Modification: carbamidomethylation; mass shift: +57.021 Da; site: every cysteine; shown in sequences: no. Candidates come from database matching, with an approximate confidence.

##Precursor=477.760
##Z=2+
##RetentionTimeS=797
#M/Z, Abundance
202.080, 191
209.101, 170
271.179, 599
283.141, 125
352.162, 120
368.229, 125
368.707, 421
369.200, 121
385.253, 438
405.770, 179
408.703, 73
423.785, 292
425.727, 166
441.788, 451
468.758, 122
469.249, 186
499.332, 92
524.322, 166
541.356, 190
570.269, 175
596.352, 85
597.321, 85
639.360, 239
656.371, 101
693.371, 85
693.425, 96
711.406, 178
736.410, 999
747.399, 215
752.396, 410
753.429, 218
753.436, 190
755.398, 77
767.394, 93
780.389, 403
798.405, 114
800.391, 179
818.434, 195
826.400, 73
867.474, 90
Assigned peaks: {"y3 +PLR": 385.253, "y4 +R": 541.356, "y4^2+": 271.179, "y5 +D": 656.371, "y6 +P": 753.436, "y7 +N": 867.474, "b2 +SN": 202.080, "b5 +PDR": 570.269, "b7 +PL": 780.389, "y3-NH3": 368.229, "y4-NH3": 524.322, "y5-NH3": 639.360, "y6-NH3": 736.410, "y6-NH3^2+": 368.707, "y7-NH3^2+": 425.727, "a7": 752.396, "prec-H2O^2+": 468.758, "prec-NH3^2+": 469.249}
Sequence: SNPDRPLR (prob. 0.99)
Molecular formula: C39H67N15O13; Monoisotopic mass: 953.5043 Da; Explained intensity: 61%; Backbone bonds with an ion: 6 of 7; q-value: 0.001

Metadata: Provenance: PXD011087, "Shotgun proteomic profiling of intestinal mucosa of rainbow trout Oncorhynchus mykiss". The specimen is from Oncorhynchus mykiss. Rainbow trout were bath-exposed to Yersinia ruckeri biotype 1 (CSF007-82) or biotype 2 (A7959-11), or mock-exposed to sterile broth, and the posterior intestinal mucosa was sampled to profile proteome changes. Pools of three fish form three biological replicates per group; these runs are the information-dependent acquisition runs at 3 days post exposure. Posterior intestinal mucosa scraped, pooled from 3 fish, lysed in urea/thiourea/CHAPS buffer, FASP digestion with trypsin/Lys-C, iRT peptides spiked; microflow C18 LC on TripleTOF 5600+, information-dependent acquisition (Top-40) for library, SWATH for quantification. Experimental condition: material: posterior intestinal mucosa; treatment: Yersinia ruckeri biotype 2 (A7959-11) bath exposure; time: 3 days post exposure; extract: FASP tryptic digest. Enzyme used for proteolysis: trypsin. Data were collected on TripleTOF 5600.